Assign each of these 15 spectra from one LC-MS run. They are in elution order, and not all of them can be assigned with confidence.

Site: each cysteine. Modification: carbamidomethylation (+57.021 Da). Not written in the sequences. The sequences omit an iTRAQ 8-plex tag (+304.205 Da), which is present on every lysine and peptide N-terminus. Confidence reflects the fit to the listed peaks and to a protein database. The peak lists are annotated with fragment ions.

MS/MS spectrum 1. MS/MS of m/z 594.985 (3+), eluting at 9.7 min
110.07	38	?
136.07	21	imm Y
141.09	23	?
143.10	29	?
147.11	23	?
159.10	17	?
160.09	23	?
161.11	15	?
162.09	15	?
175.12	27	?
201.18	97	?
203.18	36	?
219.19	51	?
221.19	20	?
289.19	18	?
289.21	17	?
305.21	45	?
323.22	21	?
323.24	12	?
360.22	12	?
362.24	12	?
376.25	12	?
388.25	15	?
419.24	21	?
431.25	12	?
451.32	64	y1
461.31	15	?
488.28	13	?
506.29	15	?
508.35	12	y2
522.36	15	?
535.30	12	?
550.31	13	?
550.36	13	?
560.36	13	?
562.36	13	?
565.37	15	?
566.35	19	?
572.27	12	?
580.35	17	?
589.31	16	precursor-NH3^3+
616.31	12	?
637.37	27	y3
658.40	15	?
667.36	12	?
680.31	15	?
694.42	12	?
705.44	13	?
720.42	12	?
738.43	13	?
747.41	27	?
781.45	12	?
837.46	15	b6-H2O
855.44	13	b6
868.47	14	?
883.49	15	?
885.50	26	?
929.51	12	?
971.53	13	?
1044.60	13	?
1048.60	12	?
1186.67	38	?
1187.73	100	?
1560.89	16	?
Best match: TAFGSSYQEGK
Confidence in the match: very low
Observed mass: 1781.933 Da

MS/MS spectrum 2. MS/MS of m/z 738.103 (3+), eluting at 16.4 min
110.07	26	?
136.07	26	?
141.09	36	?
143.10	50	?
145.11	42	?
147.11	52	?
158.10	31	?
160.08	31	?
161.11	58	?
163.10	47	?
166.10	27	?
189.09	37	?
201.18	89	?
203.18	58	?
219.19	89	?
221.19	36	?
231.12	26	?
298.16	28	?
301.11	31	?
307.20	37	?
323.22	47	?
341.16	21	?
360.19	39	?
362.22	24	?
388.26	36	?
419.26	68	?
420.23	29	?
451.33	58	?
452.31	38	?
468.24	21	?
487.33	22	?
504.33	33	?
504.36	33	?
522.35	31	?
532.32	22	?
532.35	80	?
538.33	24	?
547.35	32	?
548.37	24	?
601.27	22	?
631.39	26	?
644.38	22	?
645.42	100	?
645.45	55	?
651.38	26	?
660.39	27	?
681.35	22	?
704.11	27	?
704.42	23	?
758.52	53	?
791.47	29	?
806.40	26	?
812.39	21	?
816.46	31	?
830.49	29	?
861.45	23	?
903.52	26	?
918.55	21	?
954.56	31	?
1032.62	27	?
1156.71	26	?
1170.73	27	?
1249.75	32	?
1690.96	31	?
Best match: unassigned
Observed mass: 2211.287 Da

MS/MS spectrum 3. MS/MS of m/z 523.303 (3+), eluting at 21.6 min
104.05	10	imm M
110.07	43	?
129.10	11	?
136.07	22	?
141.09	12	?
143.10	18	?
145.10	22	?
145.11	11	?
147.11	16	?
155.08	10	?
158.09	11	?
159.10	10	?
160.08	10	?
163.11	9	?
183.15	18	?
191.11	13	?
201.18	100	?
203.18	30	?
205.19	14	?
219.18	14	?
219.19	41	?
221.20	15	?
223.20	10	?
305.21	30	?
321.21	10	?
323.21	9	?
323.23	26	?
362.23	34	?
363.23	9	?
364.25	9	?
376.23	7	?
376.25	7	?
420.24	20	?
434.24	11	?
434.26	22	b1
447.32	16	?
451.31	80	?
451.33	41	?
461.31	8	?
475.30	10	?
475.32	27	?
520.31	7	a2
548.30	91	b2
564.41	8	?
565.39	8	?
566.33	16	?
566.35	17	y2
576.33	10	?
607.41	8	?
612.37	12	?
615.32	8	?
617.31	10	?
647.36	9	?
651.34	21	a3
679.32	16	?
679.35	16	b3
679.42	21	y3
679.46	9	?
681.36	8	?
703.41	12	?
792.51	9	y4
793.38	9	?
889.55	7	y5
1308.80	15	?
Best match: ENMPLLDK
Confidence in the match: fairly high
Molecular formula: C55[13C]14H118N16[15N]2O20S | Organism: Arachis hypogaea | Observed mass: 1566.887 Da

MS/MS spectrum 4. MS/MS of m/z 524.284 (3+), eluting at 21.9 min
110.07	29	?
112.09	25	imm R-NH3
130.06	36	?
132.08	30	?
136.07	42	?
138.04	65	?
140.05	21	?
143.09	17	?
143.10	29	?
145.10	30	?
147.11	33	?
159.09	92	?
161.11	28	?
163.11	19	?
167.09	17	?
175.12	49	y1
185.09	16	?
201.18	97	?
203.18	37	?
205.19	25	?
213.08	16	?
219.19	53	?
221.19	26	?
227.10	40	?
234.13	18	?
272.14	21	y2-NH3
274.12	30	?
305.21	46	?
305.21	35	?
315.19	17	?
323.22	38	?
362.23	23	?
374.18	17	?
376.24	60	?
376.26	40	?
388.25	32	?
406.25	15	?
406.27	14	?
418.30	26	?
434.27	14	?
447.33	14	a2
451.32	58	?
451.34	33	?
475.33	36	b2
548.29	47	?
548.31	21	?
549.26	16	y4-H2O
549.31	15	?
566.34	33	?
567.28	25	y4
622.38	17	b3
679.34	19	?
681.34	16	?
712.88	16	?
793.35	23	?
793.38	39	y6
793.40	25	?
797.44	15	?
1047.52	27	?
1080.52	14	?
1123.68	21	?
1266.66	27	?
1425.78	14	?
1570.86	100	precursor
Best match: AVFRPEFMNR
Confidence in the match: medium
Observed mass: 1569.830 Da

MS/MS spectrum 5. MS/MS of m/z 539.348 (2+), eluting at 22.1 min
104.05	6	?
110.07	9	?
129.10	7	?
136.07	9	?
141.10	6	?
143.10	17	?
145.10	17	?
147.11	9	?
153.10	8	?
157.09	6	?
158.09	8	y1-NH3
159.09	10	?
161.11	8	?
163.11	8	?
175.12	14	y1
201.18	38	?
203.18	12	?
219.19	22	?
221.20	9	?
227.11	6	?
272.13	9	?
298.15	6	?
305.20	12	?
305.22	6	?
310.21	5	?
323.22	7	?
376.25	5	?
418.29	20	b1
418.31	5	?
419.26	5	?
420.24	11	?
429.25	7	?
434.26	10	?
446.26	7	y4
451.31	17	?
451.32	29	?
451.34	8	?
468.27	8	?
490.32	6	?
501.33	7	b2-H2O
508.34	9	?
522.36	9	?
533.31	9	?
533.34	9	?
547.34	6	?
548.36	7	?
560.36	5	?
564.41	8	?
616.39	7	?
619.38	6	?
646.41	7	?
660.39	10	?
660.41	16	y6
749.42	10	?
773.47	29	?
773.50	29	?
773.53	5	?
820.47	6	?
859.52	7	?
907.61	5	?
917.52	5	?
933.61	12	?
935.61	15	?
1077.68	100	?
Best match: ITILGTR
Confidence in the match: very low
Not ruled out: ITLALSR, very low
Different peptides fit this precursor.
Observed mass: 1076.681 Da

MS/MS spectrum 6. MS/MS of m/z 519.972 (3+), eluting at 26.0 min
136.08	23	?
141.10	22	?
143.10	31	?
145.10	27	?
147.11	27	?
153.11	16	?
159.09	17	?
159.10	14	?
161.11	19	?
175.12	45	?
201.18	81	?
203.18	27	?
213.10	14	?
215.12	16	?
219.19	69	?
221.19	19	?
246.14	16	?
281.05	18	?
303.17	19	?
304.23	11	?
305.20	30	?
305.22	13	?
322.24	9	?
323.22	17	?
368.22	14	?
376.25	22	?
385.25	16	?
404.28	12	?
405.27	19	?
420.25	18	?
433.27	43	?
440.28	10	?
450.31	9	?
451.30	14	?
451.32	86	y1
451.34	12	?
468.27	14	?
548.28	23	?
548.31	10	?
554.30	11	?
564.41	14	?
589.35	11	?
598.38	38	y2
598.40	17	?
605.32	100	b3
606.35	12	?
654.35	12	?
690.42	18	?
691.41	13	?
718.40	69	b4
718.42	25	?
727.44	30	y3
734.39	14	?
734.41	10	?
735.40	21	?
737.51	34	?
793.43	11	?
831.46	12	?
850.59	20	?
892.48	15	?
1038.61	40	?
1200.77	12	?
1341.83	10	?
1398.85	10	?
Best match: GQDIIEFK
Confidence in the match: medium
Observed mass: 1556.894 Da

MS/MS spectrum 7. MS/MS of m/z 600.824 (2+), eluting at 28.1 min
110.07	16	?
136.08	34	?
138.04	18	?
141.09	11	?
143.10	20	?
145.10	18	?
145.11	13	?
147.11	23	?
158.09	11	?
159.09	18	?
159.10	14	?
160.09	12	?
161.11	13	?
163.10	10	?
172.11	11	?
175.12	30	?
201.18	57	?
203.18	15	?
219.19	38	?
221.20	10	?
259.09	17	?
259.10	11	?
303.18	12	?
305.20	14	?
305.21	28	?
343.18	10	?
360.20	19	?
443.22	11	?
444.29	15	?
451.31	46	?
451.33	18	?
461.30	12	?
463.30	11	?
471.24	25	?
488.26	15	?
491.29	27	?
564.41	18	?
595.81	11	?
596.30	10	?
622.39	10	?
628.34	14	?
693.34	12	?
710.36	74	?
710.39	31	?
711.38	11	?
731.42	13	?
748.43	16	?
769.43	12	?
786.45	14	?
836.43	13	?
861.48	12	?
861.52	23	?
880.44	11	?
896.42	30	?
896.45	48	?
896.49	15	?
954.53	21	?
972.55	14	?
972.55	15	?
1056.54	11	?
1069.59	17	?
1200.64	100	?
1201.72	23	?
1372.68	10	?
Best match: none found
Observed mass: 1199.633 Da

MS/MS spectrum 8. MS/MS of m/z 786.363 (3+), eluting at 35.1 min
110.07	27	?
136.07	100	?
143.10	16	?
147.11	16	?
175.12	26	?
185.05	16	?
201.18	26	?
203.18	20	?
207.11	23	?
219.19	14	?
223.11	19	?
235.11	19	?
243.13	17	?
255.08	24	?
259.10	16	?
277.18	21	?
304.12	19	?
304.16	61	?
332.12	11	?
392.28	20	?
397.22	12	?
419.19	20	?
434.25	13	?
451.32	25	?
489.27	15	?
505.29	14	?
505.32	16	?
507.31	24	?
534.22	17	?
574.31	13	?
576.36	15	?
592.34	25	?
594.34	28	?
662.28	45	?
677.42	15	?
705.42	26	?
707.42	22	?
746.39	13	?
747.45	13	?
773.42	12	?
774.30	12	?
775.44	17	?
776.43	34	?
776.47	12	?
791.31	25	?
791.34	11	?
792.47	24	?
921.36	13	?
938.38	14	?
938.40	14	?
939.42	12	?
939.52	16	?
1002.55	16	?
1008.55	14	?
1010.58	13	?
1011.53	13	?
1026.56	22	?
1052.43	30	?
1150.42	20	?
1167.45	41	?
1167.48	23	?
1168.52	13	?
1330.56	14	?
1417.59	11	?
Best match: no peptide assigned
Observed mass: 2356.067 Da

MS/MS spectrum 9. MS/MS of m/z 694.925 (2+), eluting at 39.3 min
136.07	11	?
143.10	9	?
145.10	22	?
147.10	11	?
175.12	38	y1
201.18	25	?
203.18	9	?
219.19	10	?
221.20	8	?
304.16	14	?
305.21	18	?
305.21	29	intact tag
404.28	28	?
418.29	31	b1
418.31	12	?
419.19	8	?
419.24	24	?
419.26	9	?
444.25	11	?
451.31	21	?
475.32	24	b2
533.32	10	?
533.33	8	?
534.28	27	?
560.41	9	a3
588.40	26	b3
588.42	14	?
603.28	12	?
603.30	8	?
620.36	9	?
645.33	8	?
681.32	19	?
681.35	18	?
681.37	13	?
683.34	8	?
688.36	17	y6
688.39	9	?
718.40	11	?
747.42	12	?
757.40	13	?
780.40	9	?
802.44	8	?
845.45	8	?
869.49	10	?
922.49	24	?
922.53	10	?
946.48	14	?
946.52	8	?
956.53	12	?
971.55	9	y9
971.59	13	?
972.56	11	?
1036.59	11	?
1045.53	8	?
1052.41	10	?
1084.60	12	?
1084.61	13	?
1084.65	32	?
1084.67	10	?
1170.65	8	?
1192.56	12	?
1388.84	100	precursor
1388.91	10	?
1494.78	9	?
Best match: LGLIPLTSDR
Confidence in the match: medium
Observed mass: 1387.835 Da

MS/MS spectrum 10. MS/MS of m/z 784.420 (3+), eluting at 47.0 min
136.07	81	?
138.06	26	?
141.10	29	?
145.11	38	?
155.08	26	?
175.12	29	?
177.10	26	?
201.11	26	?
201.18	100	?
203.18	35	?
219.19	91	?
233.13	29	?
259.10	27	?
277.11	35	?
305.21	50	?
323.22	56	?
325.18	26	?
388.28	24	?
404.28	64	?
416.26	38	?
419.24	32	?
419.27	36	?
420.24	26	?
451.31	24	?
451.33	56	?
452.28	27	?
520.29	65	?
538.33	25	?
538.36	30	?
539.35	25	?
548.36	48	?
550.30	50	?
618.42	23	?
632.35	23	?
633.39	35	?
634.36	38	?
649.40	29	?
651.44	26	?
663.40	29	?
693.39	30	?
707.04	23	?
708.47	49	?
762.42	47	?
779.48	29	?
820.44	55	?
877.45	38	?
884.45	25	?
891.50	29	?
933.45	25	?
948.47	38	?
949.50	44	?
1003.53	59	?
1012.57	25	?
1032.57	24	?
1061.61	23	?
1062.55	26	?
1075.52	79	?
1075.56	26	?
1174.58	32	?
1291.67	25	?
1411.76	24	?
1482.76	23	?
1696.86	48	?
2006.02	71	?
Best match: none found
Observed mass: 2350.238 Da

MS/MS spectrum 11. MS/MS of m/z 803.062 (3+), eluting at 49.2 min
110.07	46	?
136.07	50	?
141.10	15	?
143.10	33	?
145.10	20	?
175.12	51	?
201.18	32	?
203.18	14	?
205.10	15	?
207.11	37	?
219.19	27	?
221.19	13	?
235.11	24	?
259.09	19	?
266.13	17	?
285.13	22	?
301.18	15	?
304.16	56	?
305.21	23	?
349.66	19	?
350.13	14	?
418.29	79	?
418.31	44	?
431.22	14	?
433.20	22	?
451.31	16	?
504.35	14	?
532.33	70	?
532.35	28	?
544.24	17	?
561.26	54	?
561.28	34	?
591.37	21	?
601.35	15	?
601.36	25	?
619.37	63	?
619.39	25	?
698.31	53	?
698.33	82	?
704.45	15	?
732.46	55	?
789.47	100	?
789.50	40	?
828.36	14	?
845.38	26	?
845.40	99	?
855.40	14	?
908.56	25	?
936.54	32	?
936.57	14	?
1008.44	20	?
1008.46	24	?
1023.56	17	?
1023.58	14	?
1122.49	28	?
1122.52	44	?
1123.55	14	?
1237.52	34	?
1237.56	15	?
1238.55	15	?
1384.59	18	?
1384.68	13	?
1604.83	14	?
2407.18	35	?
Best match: no confident match
Observed mass: 2406.164 Da

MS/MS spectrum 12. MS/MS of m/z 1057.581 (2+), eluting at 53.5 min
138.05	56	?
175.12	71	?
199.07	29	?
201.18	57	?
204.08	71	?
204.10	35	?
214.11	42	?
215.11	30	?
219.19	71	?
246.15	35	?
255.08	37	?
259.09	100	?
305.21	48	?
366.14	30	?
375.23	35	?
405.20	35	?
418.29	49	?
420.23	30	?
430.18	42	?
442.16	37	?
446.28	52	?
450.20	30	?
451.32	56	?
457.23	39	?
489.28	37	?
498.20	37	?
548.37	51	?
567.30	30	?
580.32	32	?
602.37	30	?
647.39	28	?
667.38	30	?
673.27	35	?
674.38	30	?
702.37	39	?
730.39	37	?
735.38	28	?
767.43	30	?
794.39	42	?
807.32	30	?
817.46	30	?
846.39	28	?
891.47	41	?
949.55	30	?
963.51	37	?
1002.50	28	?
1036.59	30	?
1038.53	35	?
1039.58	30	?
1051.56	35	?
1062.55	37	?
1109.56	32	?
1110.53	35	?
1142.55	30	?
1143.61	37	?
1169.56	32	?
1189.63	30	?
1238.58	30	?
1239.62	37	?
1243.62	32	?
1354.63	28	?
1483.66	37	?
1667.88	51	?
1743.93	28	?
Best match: no reliable match
Observed mass: 2113.147 Da

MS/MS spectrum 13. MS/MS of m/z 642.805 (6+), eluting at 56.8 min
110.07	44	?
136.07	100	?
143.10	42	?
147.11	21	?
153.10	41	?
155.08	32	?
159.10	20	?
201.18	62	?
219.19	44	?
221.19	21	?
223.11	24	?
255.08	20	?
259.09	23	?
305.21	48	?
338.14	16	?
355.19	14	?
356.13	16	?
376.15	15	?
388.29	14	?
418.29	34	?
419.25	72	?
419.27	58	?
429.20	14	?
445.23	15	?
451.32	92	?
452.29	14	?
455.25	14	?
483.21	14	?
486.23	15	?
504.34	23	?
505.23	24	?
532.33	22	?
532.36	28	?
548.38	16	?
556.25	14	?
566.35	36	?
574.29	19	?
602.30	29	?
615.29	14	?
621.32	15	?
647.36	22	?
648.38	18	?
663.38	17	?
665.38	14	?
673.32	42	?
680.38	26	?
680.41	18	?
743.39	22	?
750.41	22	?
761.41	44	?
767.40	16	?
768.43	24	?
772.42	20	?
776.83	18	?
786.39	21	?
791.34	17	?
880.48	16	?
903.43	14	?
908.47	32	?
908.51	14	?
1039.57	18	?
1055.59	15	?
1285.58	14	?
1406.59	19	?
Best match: no reliable match
Observed mass: 3850.786 Da

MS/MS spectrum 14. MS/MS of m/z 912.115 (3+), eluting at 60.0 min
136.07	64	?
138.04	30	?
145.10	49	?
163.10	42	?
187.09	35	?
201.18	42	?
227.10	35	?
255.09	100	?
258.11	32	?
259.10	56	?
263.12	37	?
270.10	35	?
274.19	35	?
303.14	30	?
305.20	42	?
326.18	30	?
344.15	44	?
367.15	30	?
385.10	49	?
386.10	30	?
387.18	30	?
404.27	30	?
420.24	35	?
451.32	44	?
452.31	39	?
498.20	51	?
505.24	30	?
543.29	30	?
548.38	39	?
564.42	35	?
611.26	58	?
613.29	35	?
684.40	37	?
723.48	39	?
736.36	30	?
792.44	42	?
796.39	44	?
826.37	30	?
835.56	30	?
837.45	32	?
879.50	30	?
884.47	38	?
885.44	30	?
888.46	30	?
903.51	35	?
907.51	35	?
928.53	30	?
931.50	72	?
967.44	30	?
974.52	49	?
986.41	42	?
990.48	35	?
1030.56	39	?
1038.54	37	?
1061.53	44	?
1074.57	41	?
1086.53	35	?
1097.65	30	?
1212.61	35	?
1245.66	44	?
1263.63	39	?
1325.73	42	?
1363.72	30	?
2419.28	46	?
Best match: unidentified
Observed mass: 2733.323 Da

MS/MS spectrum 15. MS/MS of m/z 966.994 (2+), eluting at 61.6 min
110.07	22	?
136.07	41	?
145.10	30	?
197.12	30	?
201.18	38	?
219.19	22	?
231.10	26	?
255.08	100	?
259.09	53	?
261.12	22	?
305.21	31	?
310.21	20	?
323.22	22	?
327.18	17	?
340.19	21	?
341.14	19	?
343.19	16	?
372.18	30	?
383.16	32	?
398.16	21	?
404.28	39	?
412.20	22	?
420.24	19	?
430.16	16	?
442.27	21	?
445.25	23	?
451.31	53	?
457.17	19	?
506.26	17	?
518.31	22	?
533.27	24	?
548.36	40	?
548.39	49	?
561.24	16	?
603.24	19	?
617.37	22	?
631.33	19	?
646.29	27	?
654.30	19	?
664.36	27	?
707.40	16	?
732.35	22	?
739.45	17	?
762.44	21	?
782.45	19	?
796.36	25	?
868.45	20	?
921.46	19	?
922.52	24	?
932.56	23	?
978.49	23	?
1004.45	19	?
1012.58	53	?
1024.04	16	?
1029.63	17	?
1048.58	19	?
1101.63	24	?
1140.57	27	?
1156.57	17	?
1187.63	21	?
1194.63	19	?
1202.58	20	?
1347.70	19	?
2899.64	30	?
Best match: no peptide assigned
Observed mass: 1931.973 Da

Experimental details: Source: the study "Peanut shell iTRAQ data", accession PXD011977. Organism: Arachis hypogaea. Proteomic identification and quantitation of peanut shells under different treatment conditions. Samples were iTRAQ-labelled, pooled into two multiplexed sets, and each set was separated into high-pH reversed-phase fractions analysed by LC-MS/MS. The sample was digested using trypsin. The instrument in this experiment was TripleTOF 5600.